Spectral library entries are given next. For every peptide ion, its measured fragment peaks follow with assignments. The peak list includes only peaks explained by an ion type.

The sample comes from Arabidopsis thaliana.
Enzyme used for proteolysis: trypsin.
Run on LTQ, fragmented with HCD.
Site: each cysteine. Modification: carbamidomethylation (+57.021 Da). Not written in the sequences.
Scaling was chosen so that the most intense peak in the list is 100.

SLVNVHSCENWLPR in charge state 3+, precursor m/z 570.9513
110.071  21 [imm H]
159.091  7 [imm W]
173.128  100 [a(2)]
175.119  10 [y(1)]
183.149  5 [LP-CO internal]
185.164  15 [LV-CO internal]
186.123  5 [VN-CO internal]
201.123  30 [b(2)]
211.143  5 [LP internal]
213.159  9 [LV internal]
214.118  13 [VN internal]
255.145  4 [y(2)-NH3]
272.171  19 [y(2)]
351.175  3 [NVH internal]
385.255  7 [y(3)]
450.244  4 [VNVH internal]
590.763  5 [y(9)-H2O 2+]
599.774  15 [y(9) 2+]
649.311  4 [y(10) 2+]
685.379  4 [y(5)]
706.329  7 [y(11) 2+]
747.351  5 [y(12)-NH3 2+]
755.865  16 [y(12) 2+]
756.364  16 [y(12) 2+ 13C]
974.450  5 [y(7)]
1061.480  14 [y(8)]
1198.537  6 [y(9)]
Confidence: confident, 99%

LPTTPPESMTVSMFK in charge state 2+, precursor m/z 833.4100
120.081  29 [imm F]
129.102  18 [y(1)-H2O]
147.113  18 [y(1)]
183.149  32 [a(2)]
211.144  39 [b(2)]
282.144  35 [PTT-H2O internal]
294.180  24 [y(2)]
300.154  17 [PTT internal]
312.191  16 [b(3)]
385.243  13 [a(4)]
395.228  32 [b(4)-H2O]
413.238  25 [b(4)]
627.297  100 [y(11) 2+]
1156.539  24 [y(10)]
1253.587  83 [y(11)]
1455.692  12 [y(13)]
Confidence: probable, 90%